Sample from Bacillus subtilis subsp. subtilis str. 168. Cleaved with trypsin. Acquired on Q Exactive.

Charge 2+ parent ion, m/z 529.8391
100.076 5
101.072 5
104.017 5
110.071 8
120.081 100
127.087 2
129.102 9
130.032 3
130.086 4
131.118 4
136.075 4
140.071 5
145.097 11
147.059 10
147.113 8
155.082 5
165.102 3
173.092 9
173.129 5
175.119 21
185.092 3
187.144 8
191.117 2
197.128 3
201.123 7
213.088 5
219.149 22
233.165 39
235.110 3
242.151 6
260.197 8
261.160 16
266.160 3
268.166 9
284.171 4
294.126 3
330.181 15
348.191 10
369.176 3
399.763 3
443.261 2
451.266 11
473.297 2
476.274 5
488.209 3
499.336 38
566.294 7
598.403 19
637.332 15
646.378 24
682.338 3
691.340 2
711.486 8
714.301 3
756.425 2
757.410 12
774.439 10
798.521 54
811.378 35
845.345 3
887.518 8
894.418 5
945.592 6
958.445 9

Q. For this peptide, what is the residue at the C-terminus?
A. Arginine, R.

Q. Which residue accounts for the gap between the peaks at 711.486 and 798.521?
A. The residue mass of serine (S) is 87.032, which matches the gap of 87.035.

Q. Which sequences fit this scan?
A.
1) LFSIVPVKR - 99%

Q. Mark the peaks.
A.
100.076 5 unassigned
101.072 5 unassigned
104.017 5 unassigned
110.071 8 unassigned
120.081 100 imm(F)
127.087 2 unassigned
129.102 9 unassigned
130.032 3 unassigned
130.086 4 unassigned
131.118 4 unassigned
136.075 4 unassigned
140.071 5 unassigned
145.097 11 unassigned
147.059 10 unassigned
147.113 8 unassigned
155.082 5 unassigned
165.102 3 unassigned
173.092 9 unassigned
173.129 5 int(SI-CO)
175.119 21 y1
185.092 3 unassigned
187.144 8 unassigned
191.117 2 unassigned
197.128 3 int(VP)
201.123 7 int(SI)
213.088 5 unassigned
219.149 22 unassigned
233.165 39 a2
235.110 3 int(FS)
242.151 6 unassigned
260.197 8 unassigned
261.160 16 b2
266.160 3 unassigned
268.166 9 unassigned
284.171 4 unassigned
294.126 3 unassigned
330.181 15 b3-H2O
348.191 10 b3
369.176 3 unassigned
399.763 3 y7++
443.261 2 b4-H2O
451.266 11 unassigned
473.297 2 y8++
476.274 5 unassigned
488.209 3 unassigned
499.336 38 y4
566.294 7 unassigned
598.403 19 y5
637.332 15 unassigned
646.378 24 unassigned
682.338 3 unassigned
691.340 2 unassigned
711.486 8 y6
714.301 3 unassigned
756.425 2 unassigned
757.410 12 unassigned
774.439 10 unassigned
798.521 54 y7
811.378 35 unassigned
845.345 3 unassigned
887.518 8 unassigned
894.418 5 unassigned
945.592 6 y8
958.445 9 unassigned